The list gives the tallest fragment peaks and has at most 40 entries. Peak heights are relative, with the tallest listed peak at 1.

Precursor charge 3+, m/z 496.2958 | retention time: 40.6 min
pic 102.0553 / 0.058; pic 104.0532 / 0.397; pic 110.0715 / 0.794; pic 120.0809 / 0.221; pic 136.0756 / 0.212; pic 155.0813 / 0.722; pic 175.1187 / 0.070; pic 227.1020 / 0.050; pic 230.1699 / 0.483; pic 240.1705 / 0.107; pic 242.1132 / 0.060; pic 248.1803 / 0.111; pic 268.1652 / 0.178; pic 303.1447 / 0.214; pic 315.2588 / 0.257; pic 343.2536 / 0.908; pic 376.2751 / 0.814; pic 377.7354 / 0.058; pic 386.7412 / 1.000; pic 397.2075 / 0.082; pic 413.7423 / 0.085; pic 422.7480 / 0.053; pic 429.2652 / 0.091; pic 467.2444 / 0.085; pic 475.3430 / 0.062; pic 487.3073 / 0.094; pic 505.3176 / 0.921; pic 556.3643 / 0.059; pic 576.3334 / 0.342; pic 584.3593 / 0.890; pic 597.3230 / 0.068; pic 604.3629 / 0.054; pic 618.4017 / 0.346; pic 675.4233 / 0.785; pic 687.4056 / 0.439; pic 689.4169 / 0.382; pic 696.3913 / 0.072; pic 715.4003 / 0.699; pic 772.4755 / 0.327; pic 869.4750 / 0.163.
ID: [TMT6plex]-IPSGMPGLEK[TMT6plex]
Est. probability: 99%
Runners-up: -
Mods: a TMT 6/10/11-plex tag on the N-terminus and a TMT 6/10/11-plex tag on K10 | Calculated mass: 1485.8631 Da | Precursor mass error: +1.7 ppm | Bond coverage: 7 of 9 | From protein: Restriction endonuclease subunit R (E8L03_10900, A0ABX6NGR6) | Position in protein: 183-192 | Protein's organism: Oceanidesulfovibrio marinus | Observed mass: 1485.866 Da | Stretches of unproven order: P2-G4
Assigned peaks:
* 102.0553 = imm(E)
* 104.0532 = imm(M)
* 155.0813 = int(PG)
* 230.1699 = tag ion
* 242.1132 = int(PSG)
* 268.1652 = int(PGL)
* 315.2588 = a1+
* 343.2536 = b1+
* 376.2751 = y1+
* 377.7354 = y5-H2O++
* 386.7412 = y5++
* 397.2075 = int(PGLE)
* 487.3073 = y2-H2O+
* 505.3176 = y2+
* 556.3643 = a4+
* 584.3593 = b4+
* 618.4017 = y3+
* 675.4233 = y4+
* 687.4056 = a5+
* 715.4003 = b5+
* 772.4755 = y5+
* 869.4750 = b7+

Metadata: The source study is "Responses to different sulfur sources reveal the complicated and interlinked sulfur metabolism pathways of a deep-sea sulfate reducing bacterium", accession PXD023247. Species sampled: Oceanidesulfovibrio marinus. The sample: run type: fraction series; strain: CS1; material: cells. The sample was digested using trypsin. Mass spectrometer Q Exactive Plus, fragmentation HCD.